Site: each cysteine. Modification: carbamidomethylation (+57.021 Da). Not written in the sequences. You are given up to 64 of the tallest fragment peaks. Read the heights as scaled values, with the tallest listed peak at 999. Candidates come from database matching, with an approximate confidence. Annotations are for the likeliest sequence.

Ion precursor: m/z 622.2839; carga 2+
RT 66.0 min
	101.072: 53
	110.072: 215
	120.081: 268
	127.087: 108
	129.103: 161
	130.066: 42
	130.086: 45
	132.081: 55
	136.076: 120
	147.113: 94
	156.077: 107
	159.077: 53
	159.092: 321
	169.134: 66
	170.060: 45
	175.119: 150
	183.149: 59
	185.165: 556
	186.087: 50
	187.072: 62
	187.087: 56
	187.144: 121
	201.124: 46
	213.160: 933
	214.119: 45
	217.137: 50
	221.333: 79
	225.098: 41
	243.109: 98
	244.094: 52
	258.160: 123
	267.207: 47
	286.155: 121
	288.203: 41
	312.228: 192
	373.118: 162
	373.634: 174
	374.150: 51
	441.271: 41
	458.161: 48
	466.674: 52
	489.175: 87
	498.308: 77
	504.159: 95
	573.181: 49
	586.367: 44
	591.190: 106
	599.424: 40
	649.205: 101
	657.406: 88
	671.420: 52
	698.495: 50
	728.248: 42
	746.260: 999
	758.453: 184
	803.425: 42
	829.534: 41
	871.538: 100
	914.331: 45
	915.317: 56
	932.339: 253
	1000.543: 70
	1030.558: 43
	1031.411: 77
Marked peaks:
156.077 → y1+ +H
243.109 → y2+ +S
374.150 → y3+ +M
489.175 → y4+ +D
649.205 → y5+ +C
746.260 → y6+ +P
373.634 → y6++
932.339 → y7+ +W
466.674 → y7++
1031.411 → y8+ +V
213.160 → b2+ +VL
312.228 → b3+ +V
498.308 → b4+ +W
225.098 → y2-H2O+
728.248 → y6-H2O+
914.331 → y7-H2O+
185.165 → a2+
258.160 → int VW-CO
286.155 → int VW
373.118 → int PCD
504.159 → int PCDM
591.190 → int PCDMS
110.072 → H immonium
159.092 → W immonium
Proposed peptides: {"VLVWPCDMSH": "99%"}
Molecular formula: C55H82N14O15S2 | Calculated monoisotopic mass: 1242.5526 Da | Error: +0.6 ppm | Backbone bonds with an ion: 8 of 9 | Species: Homo sapiens | Observed mass: 1242.553 Da | Order taken from the database: V1-L2

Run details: The specimen is from Homo sapiens. Recorded for this sample: material: kidney tissue; method: LC-MS/MS, Q Exactive HF. The technique used to fragment the peptides was HCD.